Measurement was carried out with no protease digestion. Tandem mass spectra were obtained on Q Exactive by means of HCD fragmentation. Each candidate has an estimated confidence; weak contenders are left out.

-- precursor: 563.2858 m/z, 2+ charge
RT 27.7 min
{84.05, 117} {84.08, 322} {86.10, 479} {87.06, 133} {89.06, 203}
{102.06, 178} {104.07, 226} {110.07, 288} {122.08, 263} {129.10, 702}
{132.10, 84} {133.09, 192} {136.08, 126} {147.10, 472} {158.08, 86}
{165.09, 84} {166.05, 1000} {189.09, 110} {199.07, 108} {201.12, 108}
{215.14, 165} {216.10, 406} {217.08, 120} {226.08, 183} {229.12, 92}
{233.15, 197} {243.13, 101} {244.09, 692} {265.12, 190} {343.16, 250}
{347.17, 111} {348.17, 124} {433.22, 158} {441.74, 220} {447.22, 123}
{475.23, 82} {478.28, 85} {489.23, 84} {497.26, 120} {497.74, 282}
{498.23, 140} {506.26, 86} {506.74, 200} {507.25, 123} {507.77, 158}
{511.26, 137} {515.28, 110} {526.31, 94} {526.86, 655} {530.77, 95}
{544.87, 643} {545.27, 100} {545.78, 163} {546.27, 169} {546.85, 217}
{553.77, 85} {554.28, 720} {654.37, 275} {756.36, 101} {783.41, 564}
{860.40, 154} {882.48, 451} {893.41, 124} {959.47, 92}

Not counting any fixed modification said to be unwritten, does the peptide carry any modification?
No, none.

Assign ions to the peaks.
E-H2O immonium 84.05, L/I immonium 86.10, a1 87.06, E immonium 102.06, H immonium 110.07, y1 132.10, internal-EV-CO 201.12, y2-H2O 215.14, a2 216.10, b2-H2O 226.08, internal-EV 229.12, y2 233.15, b2 244.09, b3 343.16, y7^2+ 441.74, b7^2+ 447.22, b8-NH3^2+ 489.23, y8-H2O^2+ 497.26, b8^2+ 497.74, y8^2+ 506.26, y4 526.31, precursor-H2O^2+ 554.28, y5 654.37, b6 756.36, y6 783.41, y7 882.48, b7 893.41

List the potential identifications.
* NEVEQRHTL (0.99)